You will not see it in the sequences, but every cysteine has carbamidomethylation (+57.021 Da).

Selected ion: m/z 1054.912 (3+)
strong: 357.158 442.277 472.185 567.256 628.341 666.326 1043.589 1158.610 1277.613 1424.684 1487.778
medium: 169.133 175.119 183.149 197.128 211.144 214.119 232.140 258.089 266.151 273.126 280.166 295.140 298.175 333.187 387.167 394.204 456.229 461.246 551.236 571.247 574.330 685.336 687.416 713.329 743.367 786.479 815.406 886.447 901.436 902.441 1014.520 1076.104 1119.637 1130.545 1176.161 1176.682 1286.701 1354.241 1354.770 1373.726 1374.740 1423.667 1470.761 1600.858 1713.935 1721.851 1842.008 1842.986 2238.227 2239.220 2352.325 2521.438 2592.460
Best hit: VPCVDAGLISPLVQLLNSKDQEVLLQTGR
Estimated probability: 99%
Chemical formula: C138H236N38O44S | Calculated mass: 3161.7118 Da | Share of listed intensity explained: 51% | Bond coverage: 23 of 28 | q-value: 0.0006
What each peak is: 169.13: a2, 175.12: y1, 183.15: PL-CO internal, 197.13: b2, 211.14: PL internal, 232.14: y2, 258.09: PC internal, 280.17: ISP-H2O internal, 298.18: ISP internal, 333.19: y3, 357.16: b3, 456.23: b4, 461.25: y4, 472.19: PCVD internal, 571.25: b5, 574.33: y5, 687.42: y6, 786.48: y7, 1043.59: y9, 1076.10: y19(2+), 1119.64: y20(2+), 1158.61: y10, 1176.16: y21(2+), 1286.70: y11, 1354.24: y25(2+), 1373.73: y12, 1374.74: y12 M+1, 1470.76: y13-NH3, 1487.78: y13, 1600.86: y14, 1713.94: y15, 1842.01: y16, 2238.23: y20, 2239.22: y20 M+1, 2521.44: y23, 2592.46: y24

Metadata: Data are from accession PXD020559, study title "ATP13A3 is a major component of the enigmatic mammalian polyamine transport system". The sample under study is from Cricetulus griseus. Sample conditions: strain: CHO cells; material: cells; extract: membrane fraction. Proteins were digested with trypsin. Tandem mass spectra were obtained on Q Exactive HF. Charge deconvolution was applied to those fragments whose charge was readable.